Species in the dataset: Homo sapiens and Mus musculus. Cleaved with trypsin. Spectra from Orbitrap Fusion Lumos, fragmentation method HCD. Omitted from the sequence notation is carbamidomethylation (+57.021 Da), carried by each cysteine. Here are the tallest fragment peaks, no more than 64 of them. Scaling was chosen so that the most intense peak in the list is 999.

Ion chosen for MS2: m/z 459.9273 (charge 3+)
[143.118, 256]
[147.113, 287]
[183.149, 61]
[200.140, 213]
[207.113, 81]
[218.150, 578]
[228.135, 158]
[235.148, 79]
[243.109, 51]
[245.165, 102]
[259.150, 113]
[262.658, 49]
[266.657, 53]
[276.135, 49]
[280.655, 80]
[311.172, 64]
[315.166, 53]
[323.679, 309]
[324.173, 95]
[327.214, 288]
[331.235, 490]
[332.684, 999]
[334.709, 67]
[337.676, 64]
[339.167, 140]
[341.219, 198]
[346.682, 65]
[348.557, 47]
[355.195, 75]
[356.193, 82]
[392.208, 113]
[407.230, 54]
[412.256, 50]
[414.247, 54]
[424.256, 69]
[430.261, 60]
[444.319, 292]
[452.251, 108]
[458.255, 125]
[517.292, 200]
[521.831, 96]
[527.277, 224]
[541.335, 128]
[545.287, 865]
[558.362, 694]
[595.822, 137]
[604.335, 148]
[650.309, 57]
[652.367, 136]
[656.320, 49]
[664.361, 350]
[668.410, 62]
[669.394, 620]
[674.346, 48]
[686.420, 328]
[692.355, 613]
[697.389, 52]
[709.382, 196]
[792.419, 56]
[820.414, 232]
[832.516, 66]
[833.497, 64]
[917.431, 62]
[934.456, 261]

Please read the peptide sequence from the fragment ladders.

The precursor ion (m/z 459.9273, charge 3+) has a neutral mass of 1376.760 Da.

y series read C-terminus first; origin at water plus a proton (19.018):
y1 147.113: +128.095 = K
y2 218.150: +71.037 = A
y3 331.235: +113.085 = L/I
y4 444.319: +113.084 = L/I
y5 558.362: +114.043 = N
y6 686.420: +128.058 = Q
y7 833.497: +147.077 = F
The gap from the last y ion to the whole peptide (MH+) is 544.27, which corresponds to unidentified residues

The b ions, taken from the N-terminus, build up from a proton (1.007):
b? 327.214: +326.207 = unidentified residues
b? 458.255: +131.041 = M
b? 545.287: +87.032 = S
b? 692.355: +147.068 = F
b? 820.414: +128.059 = Q
b? 934.456: +114.042 = N

From these steps alone: <gap 326.207>MSFQNLLAK. Mass does not tell L from I, so L stands for either.

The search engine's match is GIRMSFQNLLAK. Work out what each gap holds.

326.207 = GIR (calculated 326.207)
The whole peptide comes to 1376.760 Da, against 1376.760 measured.

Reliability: 99%
Interpreted peaks: 147.113 y1+; 218.150 y2+; 331.235 y3+; 444.319 y4+; 558.362 y5+; 686.420 y6+; 833.497 y7+; 604.335 y10++; 327.214 b3+; 458.255 b4+; 545.287 b5+; 692.355 b6+; 346.682 b6++; 820.414 b7+; 934.456 b8+; 200.140 y2-H2O+; 541.335 y5-NH3+; 669.394 y6-NH3+; 452.251 y8-NH3++; 595.822 y10-NH3++; 652.367 y11-NH3++; 527.277 b5-H2O+; 674.346 b6-H2O+; 337.676 b6-H2O++; 917.431 b8-NH3+; 143.118 a2+; 430.261 a4+; 517.292 a5+; 664.361 a6+; 792.419 a7+; 228.135 internal-NL; 243.109 internal-QN; 276.135 internal-FQ; 341.219 internal-NLL; 356.193 internal-QNL; 412.256 internal-NLLA